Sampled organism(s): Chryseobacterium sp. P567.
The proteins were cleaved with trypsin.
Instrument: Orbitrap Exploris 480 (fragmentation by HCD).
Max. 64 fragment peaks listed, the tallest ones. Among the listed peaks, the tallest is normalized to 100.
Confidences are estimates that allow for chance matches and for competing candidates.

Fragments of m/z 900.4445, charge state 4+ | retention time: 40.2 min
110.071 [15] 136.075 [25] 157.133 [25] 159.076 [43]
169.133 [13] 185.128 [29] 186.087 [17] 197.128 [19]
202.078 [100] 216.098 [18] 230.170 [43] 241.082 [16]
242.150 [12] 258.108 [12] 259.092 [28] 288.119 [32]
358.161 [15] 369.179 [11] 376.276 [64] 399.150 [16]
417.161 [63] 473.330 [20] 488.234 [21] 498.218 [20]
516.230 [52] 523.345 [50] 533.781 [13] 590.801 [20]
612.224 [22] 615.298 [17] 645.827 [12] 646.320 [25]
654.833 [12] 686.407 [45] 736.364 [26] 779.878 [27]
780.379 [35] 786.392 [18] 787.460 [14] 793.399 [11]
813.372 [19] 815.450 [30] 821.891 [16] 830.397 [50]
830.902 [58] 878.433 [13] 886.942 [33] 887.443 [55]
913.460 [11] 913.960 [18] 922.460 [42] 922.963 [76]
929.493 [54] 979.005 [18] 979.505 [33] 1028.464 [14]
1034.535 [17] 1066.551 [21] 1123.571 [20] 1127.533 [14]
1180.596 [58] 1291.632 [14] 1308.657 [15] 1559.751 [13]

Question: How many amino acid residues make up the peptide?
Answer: Peptide length = 31 residues.

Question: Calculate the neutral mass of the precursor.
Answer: 3597.749 Da. Working: subtract the proton mass 1.00728 from the m/z, then multiply by 4.

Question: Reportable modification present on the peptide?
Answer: Modified: yes (a TMT 6/10/11-plex tag on K31).

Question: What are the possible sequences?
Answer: SAEEVVNTAIQEDANAIALTSYQGGHNEYFK(tmt)
Chance of being right: 0.99

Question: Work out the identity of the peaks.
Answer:
m/z 376.276: y1 +K(tmt)
m/z 523.345: y2 +F
m/z 686.407: y3 +Y
m/z 815.450: y4 +E
m/z 929.493: y5 +N
m/z 1066.551: y6 +H
m/z 533.781: y6²⁺
m/z 1123.571: y7 +G
m/z 1180.596: y8 +G
m/z 590.801: y8²⁺
m/z 1308.657: y9 +Q
m/z 654.833: y9²⁺
m/z 736.364: y10²⁺ +Y
m/z 779.878: y11²⁺ +S
m/z 886.942: y13²⁺ +LT
m/z 922.460: y14²⁺ +A
m/z 979.005: y15²⁺ +I
m/z 159.076: b2 +SA
m/z 288.119: b3 +E
m/z 417.161: b4 +E
m/z 516.230: b5 +V
m/z 615.298: b6 +V
m/z 1291.632: y9-NH3
m/z 645.827: y9-H2O²⁺
m/z 646.320: y9-NH3²⁺
m/z 821.891: y12-NH3²⁺
m/z 878.433: y13-NH3²⁺
m/z 913.460: y14-H2O²⁺
m/z 399.150: b4-H2O
m/z 498.218: b5-H2O
m/z 488.234: a5
m/z 157.133: internal-AI-CO
m/z 185.128: internal-AI
m/z 186.087: internal-AN
m/z 216.098: internal-NT
m/z 241.082: internal-EE-H2O
m/z 242.150: internal-IQ
m/z 258.108: internal-QE
m/z 259.092: internal-EE
m/z 358.161: internal-EEV
m/z 110.071: Imm-H
m/z 136.075: Imm-Y
m/z 230.170: tag ion
m/z 780.379: y11²⁺ 13C
m/z 887.443: y13²⁺ 13C
m/z 913.960: y14-H2O²⁺ 13C
m/z 922.963: y14²⁺ 13C
m/z 979.505: y15²⁺ 13C

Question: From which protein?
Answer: Fused isobutyryl-CoA mutase (icmF, A0A1Z3W583, Chryseobacterium indologenes), residues 50 to 80 (not unique: other genes encoding it, 1).

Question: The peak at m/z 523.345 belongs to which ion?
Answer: m/z 523.345 = y2; the last 2 residues (FK), charge 1+.